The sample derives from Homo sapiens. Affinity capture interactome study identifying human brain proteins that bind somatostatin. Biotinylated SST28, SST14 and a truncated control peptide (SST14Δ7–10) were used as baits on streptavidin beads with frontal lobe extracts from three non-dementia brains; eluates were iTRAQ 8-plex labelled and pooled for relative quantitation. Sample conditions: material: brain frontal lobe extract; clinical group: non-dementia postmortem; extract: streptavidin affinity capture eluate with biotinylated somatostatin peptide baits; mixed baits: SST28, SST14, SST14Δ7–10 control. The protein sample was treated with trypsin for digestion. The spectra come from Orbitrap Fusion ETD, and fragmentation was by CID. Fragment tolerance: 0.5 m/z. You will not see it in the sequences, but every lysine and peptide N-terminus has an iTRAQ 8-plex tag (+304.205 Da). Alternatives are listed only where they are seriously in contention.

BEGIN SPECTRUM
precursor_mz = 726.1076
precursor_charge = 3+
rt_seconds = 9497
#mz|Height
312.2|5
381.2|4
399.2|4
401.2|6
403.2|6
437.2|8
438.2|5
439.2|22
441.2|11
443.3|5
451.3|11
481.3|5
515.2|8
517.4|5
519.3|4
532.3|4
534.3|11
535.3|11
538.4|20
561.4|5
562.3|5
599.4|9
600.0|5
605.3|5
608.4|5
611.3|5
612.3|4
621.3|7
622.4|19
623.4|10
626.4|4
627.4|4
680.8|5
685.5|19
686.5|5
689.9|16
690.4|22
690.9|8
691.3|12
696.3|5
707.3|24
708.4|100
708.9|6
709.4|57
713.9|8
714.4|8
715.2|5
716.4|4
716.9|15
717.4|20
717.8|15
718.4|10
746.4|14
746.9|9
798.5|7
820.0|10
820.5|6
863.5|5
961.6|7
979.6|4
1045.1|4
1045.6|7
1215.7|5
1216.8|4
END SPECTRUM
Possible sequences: {"LIILEN[Deamidated]TIYLFSK": 0.75}
Observed mass: 2175.301 Da
Explained peaks: 451.3 is y1+ +K; 538.4 is y2+ +S; 685.5 is y3+ +F; 798.5 is y4+ +L; 961.6 is y5+ +Y; 1215.7 is b8+; 690.4 is b9++ +Y; 746.4 is b10++ +L; 820.0 is b11++ +F; 599.4 is b8-H2O++; 686.5 is y3+ 13C; 1216.8 is b8+ 13C